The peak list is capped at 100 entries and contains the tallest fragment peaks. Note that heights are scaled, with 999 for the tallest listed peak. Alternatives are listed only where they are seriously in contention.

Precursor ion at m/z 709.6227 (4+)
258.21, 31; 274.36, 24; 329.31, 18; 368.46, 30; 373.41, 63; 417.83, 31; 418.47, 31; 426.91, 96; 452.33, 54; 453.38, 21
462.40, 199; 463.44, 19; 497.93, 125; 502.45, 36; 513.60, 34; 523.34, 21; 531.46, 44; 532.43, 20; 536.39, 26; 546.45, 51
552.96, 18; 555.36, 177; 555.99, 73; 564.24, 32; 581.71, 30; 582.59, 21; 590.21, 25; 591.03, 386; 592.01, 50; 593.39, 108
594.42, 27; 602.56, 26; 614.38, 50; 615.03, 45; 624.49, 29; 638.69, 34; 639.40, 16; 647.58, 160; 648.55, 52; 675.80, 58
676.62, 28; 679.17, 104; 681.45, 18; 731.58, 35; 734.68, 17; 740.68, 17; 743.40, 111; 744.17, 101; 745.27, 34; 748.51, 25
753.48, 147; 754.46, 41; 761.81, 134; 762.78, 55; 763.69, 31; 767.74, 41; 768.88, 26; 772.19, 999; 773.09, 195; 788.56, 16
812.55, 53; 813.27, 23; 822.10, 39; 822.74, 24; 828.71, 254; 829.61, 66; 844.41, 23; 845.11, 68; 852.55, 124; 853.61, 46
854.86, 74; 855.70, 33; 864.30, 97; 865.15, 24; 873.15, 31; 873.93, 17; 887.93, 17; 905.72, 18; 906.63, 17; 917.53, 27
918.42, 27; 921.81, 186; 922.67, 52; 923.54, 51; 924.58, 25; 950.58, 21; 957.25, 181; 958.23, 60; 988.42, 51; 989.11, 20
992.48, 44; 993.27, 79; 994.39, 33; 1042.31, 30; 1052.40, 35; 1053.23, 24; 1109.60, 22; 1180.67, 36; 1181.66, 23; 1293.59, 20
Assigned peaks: 274.36 y2 | 373.41 y3 | 536.39 y4 | 593.39 y5 | 679.17 y8(2+) | 743.40 y9(2+) | 772.19 y10(2+) | 828.71 y11(2+) | 864.30 y12(2+) | 921.81 y13(2+) | 957.25 y14(2+) | 1042.31 y16(2+) | 452.33 b1 | 523.34 b2 | 624.49 b3 | 753.48 b4 | 852.55 b5 | 426.91 b5(2+) | 462.40 b6(2+) | 497.93 b7(2+) | 1109.60 b8 | 555.36 b8(2+) | 1180.67 b9 | 591.03 b9(2+) | 647.58 b10(2+) | 453.38 b1+i | 594.42 y5+i | 754.46 b4+i | 853.61 b5+i | 1181.66 b9+i
Candidates:
  (itraq8)-M(ox)ATEVAADALGEEW(ox)K(itraq8)GYVVR [likely]
Measured neutral mass: 2834.462 Da

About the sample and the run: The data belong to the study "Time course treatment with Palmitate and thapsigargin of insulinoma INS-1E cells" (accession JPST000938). organism=Rattus rattus. Sample conditions: material: INS-1E insulinoma cells; strain: INS-1E. Digestion protease: trypsin. Recorded with CID fragmentation (instrument: LTQ Orbitrap Velos). Fragment masses are of low resolution, good to about 0.5 m/z.